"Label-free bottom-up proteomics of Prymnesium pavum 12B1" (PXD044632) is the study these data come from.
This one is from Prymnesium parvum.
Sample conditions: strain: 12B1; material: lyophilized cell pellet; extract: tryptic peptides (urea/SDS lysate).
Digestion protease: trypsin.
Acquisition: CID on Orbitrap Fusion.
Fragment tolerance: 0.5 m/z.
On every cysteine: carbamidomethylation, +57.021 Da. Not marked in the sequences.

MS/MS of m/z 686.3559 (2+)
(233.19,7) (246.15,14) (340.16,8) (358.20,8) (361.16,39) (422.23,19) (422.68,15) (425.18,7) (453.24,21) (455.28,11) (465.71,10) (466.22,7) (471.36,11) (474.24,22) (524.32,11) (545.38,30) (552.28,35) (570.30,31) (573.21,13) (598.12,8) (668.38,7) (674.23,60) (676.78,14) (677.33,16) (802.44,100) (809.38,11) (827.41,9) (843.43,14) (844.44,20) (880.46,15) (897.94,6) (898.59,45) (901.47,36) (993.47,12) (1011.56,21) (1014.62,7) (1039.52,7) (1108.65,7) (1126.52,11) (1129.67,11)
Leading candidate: ELDLVQEAIDAR - firm, 99%
Modifications: none; Chemical formula: C58H98N16O22; Precursor mass error: -5.0 ppm; Matched intensity: 77%; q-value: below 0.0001; From protein: NAD(P)-binding domain-containing protein (AB1Y20_014937, A0AB34JZ81); Position in protein: 93-104; Species: Prymnesium parvum; Observed mass: 1370.697 Da; Order taken from the database: E1-L2, A11-R12
Labelled peaks: {"y2": 246.15, "y3": 361.16, "y4": 474.24, "y5": 545.38, "y6": 674.23, "y7": 802.44, "y8": 901.47, "y9": 1014.62, "y10": 1129.67, "b3": 358.20, "b4": 471.36, "b5": 570.30, "b7": 827.41, "b8": 898.59, "b9": 1011.56, "b10": 1126.52, "b3-H2O": 340.16, "b4-H2O": 453.24, "b5-H2O": 552.28, "b7-H2O": 809.38, "b8-H2O": 880.46, "b9-H2O": 993.47, "b10-H2O": 1108.65, "precursor-H2O++": 677.33}